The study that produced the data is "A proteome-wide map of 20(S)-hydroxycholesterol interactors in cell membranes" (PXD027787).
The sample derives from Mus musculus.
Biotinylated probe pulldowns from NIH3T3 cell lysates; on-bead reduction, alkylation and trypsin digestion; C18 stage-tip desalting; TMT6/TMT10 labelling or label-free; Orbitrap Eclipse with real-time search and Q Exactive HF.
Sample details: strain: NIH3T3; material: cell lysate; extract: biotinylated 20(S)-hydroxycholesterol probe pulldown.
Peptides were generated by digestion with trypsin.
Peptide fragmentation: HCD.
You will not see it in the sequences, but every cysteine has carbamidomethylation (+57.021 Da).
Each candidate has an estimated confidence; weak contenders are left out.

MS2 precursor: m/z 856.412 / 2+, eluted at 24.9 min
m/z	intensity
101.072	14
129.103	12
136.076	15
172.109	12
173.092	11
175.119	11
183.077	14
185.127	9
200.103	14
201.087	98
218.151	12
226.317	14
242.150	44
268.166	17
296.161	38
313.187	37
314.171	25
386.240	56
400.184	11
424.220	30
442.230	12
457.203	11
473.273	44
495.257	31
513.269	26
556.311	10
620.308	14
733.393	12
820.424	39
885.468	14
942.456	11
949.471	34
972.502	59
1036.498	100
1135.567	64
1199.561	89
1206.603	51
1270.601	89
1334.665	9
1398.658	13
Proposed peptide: EAIQAYSESLM[+15.9949]SPAAK (secure)
Calculated mass: 1710.8135 Da; Bonds covered: 12 of 15; Protein's organism: Mus musculus; Neutral mass: 1710.809 Da; Residues the ladder does not order: E1-A2, P13-A14, A15-K16
Peak labels: y10 at 1036.498 | b2 at 201.087 | y11 at 1199.561 | y12 at 1270.601 | y11-CH4SO at 1135.567 | y10-CH4SO at 972.502 | y4 at 386.240 | y12-CH4SO at 1206.603 | y5 at 473.273 | internal IQ at 242.150 | y8 at 820.424 | b3-H2O at 296.161 | internal AIQ at 313.187 | y9 at 949.471 | b5-H2O at 495.257 | b4-H2O at 424.220 | b5 at 513.269 | b3 at 314.171 | imm. Y at 136.076 | y9-CH4SO at 885.468 | b2-H2O at 183.077 | imm. Q at 101.072 | internal QA at 200.103 | y6 at 620.308 | y13 at 1398.658 | internal QA-CO at 172.109 | y7 at 733.393 | y1-H2O at 129.103 | y2 at 218.151 | b4 at 442.230 | a2 at 173.092 | y6-CH4SO at 556.311 | y13-CH4SO at 1334.665 | internal AI at 185.127